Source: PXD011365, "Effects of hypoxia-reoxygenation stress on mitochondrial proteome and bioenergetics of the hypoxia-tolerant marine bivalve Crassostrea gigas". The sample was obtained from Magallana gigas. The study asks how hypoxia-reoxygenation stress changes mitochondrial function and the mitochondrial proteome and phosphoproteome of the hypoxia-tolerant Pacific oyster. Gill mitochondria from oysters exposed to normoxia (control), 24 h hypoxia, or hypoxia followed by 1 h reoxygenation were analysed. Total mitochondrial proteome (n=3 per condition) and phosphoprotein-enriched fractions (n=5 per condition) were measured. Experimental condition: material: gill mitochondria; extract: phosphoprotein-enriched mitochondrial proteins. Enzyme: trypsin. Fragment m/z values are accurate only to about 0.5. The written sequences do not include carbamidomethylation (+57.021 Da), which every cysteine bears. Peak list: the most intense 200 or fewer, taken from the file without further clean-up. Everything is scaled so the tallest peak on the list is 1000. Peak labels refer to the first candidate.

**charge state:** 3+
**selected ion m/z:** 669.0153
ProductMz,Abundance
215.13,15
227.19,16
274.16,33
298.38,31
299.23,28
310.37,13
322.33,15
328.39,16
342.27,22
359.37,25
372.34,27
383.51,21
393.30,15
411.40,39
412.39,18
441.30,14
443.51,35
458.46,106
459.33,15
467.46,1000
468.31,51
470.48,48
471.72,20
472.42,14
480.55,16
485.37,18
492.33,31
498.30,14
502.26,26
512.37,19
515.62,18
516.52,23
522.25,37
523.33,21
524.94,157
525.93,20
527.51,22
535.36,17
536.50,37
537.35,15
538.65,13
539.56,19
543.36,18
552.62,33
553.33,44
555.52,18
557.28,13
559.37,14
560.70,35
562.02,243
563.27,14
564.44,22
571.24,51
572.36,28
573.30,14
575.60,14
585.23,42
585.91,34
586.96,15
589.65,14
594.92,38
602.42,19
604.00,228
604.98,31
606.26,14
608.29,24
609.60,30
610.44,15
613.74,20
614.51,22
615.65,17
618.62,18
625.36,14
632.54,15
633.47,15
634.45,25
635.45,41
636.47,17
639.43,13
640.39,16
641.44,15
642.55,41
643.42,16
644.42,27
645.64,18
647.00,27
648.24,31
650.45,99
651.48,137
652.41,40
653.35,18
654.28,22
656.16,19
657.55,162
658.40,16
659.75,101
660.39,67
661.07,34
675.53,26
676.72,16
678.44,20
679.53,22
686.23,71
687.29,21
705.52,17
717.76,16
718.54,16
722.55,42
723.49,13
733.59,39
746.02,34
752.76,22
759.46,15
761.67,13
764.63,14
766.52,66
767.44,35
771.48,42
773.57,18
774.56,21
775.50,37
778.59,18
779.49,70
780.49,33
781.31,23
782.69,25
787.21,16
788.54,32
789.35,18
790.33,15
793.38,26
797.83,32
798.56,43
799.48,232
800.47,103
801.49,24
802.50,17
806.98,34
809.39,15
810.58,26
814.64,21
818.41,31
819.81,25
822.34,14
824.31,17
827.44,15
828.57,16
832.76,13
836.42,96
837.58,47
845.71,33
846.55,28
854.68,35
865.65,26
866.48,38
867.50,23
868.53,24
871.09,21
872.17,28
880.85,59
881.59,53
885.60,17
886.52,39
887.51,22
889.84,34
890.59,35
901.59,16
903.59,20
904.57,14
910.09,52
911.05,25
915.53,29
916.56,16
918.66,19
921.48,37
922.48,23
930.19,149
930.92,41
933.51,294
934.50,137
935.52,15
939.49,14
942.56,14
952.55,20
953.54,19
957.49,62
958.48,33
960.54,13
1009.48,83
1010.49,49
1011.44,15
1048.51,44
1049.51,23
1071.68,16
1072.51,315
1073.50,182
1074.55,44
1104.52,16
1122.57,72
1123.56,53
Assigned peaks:
y4	522.25
y5	635.45
y7	779.49
y8	836.42
y9	933.51
y9^2	467.46
y10	1048.51
y10^2	524.94
y12^2	604.00
b5	571.24
b7	799.48
b8	886.52
b9	957.49
b10	1072.51
b18^2	930.19
y9-H2O^2	458.46
y13-H2O^2	651.48
b5-H2O	553.33
y5+i	636.47
y7+i	780.49
b7+i	800.47
y8+i	837.58
b8+i	887.51
y9+i	934.50
b9+i	958.48
y10+i	1049.51
b10+i	1073.50
Possible identities:
  LLAICDISADPGGSIEFVK (confidence 99%)
Modifications: only the fixed ones; Chemical formula: C89H145N21O29S; Calculated monoisotopic mass: 2004.0238 Da; Matched intensity: 43%; Bonds covered: 10 of 18; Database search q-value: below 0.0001; Order taken from the database: L1-C5, D6-I7, G13-S14, E16-V18